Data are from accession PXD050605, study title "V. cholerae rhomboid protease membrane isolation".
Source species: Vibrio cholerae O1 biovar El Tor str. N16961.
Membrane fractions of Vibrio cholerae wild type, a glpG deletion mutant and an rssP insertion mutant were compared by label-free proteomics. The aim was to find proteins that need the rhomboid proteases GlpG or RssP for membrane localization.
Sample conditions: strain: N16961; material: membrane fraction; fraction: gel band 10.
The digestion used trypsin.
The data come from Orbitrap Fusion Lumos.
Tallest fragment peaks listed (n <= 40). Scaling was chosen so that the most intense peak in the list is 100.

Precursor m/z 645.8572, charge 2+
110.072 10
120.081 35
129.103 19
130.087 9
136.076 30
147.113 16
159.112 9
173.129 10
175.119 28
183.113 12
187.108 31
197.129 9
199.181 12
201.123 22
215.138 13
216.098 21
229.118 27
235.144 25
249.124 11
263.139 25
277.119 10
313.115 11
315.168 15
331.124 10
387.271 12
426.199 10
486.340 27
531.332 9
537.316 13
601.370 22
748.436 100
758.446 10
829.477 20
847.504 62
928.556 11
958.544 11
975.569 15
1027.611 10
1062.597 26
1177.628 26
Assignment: LDSQVFDVIVR
Confidence in the match: 99%
PTMs: none
Formula: C58H95N15O18
Monoisotopic mass: 1289.6980 Da
Precursor mass error: +1.5 ppm
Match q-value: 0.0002
Protein: 3'3'-cGAMP-specific phosphodiesterase 1 (VC_A0681, Q9KLR1)
Species: Vibrio cholerae
Peak assignments:
ion	m/z
y1	175.119
y3	387.271
y4	486.340
y5	601.370
y6	748.436
y7	847.504
y8	975.569
y9	1062.597
y10	1177.628
b2	229.118
y8-NH3	958.544
b4-H2O	426.199
a2	201.123
int SQ	216.098
int DSQ-H2O	313.115
int SQV	315.168
int DSQ	331.124
immonium F	120.081